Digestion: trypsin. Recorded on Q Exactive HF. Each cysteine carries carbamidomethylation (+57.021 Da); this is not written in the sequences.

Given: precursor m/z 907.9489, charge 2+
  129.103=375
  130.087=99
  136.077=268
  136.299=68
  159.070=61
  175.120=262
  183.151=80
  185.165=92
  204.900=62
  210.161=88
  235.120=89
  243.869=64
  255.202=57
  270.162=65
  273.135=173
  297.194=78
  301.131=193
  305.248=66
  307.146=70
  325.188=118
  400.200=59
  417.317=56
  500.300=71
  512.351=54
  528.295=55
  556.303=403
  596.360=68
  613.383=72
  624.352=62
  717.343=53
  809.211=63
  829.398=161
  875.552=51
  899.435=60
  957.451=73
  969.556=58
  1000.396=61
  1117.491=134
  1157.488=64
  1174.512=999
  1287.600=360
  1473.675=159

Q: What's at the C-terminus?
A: Arginine, R.

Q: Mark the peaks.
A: 175.120: y1 +R | 556.303: y4 +PHF | 829.398: y7 +GSE | 957.451: y8 +Q | 1117.491: y9 +C | 1174.512: y10 +G | 1287.600: y11 +I | 1473.675: y12 +W | 528.295: b4 | 1157.488: y10-NH3 | 210.161: b2-H2O | 325.188: b3-NH3 | 624.352: b5-NH3 | 500.300: a4 | 899.435: p-NH3(2+) | 235.120: int. PH | 273.135: int. NW-CO | 301.131: int. NW | 400.200: int. VNW

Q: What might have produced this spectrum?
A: KVNWIGCQGSEPHFR (99%)

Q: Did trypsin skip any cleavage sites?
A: 1 (after K1).

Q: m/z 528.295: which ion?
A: The peak at m/z 528.295 is assigned to b4, which represents the first 4 residues (KVNW), charge 1+.

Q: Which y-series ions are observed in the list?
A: y1, y4, y7, y8, y9, y10, y11 and y12.